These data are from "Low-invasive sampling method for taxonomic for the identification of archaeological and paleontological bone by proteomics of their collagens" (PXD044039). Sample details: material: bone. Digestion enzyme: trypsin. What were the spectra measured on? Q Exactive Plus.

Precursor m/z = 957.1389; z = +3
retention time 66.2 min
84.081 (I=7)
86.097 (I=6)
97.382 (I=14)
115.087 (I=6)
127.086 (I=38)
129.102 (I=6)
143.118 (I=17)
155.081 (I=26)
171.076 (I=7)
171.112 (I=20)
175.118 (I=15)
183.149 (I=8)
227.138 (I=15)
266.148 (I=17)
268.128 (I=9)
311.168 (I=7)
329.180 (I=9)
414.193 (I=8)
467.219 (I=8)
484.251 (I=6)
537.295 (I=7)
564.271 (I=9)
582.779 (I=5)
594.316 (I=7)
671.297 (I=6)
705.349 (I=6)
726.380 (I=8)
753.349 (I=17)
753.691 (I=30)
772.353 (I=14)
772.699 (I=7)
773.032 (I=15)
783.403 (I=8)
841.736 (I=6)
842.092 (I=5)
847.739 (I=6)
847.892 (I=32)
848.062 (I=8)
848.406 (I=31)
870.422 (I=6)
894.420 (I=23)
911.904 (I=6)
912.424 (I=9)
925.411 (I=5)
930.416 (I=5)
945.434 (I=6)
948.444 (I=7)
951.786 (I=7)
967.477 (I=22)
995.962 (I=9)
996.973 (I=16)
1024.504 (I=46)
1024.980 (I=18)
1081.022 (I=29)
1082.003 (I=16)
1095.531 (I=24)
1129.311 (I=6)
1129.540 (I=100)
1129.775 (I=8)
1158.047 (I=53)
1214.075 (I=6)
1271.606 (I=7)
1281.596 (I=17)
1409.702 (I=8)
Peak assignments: y1 +R (175.118); y8 (726.380); y9 +G (783.403); y10 +S (870.422); y11 +P (967.477); y11^2 (484.251); y12 +G (1024.504); y13 +A (1095.531); y15 +GE (1281.596); y16 +K (1409.702); y16^2 (705.349); y19^2 +P[Oxidation]GD (847.892); y23^2 (995.962); y25^2 +P[Oxidation]G (1081.022); y26^2 +P (1129.540); y27^2 +G (1158.047); b2 +GL (171.112); b4 +TG (329.180); b4-H2O (311.168); b6-H2O (537.295); b7-H2O (594.316); a2 (143.118); internal-GP-CO (127.086); internal-GP (155.081); internal-GP[Oxidation] (171.076); internal-P[Oxidation]I (227.138); internal-GPP[Oxidation] (268.128); internal-P[Oxidation]GDK (414.193); internal-P[Oxidation]GPAGA (467.219); immonium K-NH3 (84.081); immonium L/I (86.097)
Best hit: GLTGP[Oxidation]IGPP[Oxidation]GPAGAP[Oxidation]GDKGEAGPSGPAGPTGAR
ID confidence: 35%
Other possibilities: none close